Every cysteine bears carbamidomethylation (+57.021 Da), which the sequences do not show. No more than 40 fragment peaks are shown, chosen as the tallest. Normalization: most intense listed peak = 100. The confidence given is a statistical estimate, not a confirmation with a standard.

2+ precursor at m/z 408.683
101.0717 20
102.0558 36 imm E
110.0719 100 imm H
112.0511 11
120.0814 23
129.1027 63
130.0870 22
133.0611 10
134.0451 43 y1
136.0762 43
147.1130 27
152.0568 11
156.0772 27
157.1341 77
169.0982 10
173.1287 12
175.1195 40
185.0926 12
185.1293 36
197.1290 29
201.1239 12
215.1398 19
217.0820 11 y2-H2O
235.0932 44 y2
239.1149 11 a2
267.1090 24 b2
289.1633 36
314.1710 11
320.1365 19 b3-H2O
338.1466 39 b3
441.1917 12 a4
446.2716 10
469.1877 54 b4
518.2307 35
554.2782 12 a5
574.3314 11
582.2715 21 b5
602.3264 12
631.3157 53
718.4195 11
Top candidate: HEAMITD, almost certain, 99%
Formula: C33H53N9O13S; Source protein: Myosin-9 (MYH9, P35579); Order not fixed by the main ion series: H1-E2

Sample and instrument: Taxon: Homo sapiens. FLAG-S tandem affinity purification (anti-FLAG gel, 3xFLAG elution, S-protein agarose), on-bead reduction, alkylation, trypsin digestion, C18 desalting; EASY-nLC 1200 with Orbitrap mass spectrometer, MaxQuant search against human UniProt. Experimental condition: strain: SK-MEL-103; material: cells; treatment: bait: FLAG-S-NRAS Q61R; extract: tandem affinity purification (anti-FLAG then S-protein). Protease: trypsin. Run on Q Exactive, fragmented with HCD.